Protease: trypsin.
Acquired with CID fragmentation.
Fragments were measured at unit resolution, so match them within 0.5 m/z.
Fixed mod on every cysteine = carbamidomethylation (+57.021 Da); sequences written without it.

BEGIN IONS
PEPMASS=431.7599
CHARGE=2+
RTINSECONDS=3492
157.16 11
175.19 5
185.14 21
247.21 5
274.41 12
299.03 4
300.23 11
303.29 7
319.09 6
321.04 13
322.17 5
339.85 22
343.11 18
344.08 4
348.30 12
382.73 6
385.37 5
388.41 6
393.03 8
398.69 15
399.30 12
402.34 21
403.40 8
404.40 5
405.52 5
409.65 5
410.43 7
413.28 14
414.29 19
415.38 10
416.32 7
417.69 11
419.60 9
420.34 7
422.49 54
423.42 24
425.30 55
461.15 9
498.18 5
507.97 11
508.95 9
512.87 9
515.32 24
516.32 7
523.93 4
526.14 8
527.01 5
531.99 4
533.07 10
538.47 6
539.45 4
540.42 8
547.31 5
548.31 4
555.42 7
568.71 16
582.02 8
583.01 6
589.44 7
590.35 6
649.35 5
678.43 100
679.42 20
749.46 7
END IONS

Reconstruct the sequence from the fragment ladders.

Since the precursor at m/z 431.7599 has charge 2+, its neutral mass is 861.505 Da.

From a start of water plus a proton (19.018), the y ions read from the C-terminal end:
y1 175.19: +156.17 = R
y2 274.41: +99.22 = V
y3 402.34: +127.93 = K/Q
y4 515.32: +112.98 = L/I
y5 678.43: +163.11 = Y
y6 749.46: +71.03 = A
Whole peptide (MH+) minus the last y ion: 113.05 = L/I

b series, N-terminal residue first, counted from a proton (1.007):
b2 185.14: +184.13 = a gap consistent with A + L/I, or P + S
b3 348.30: +163.16 = Y
b4 461.15: +112.85 = L/I
b5 589.44: +128.29 = K/Q
Remainder from the last b ion to MH+ minus water: 255.06 = a gap consistent with R + V

The peptide LAYLQVR is the match, with a theoretical mass of 861.507 Da. The ladders do not distinguish L from I or K from Q.

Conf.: 0.99
Fragment annotation: a2 or y1-H2O 157.16, y1 175.19, b2 185.14, y2 274.41, y5 2+ 339.85, b3 348.30, y3 402.34, y3 isotope 403.40, precursor-H2O 2+ 422.49, b4 461.15, y4 515.32, y4 isotope 516.32, b5 589.44, y5 678.43, y5 isotope 679.42, y6 749.46